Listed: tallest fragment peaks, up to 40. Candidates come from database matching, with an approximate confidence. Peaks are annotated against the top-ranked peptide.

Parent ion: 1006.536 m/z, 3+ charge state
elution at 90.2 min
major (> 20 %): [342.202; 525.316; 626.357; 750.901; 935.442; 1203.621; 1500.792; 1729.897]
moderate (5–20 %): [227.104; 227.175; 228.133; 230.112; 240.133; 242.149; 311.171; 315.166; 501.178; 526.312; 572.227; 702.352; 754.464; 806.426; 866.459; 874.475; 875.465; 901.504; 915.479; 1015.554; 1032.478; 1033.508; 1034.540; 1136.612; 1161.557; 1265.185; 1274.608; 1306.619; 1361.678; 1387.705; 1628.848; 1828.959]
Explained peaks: 525.316 y5, 626.357 y6, 754.464 y7, 1015.554 y9, 1203.621 y11, 1500.792 y14, 750.901 y14^2, 1628.848 y15, 1729.897 y16, 1828.959 y17, 227.175 b2, 342.202 b3, 806.426 y15-NH3^2, 228.133 int NL, 230.112 int TQ, 242.149 int LQ, 315.166 int LSN
Suggested sequence: LLDFGSLSNLQVTQPTVGMNFKTPRGPV picked at isotope +1 (prob. 90%)
Molecular formula: C135H218N36O40S | Calculated mass: 3015.5852 Da | Intensity explained: 69% | Bonds covered: 11 of 27 | Protein match: Small ribosomal subunit protein eS17 (RPS17, P08708) | Residues: 108-135 | Measured neutral mass: 3016.586 Da (M+1 peak) | Order taken from the database: F4-Q11, P15-V17, G18-M19, N20-F21, P24-V28

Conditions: Species of origin: Homo sapiens. Fragmentation technique: HCD.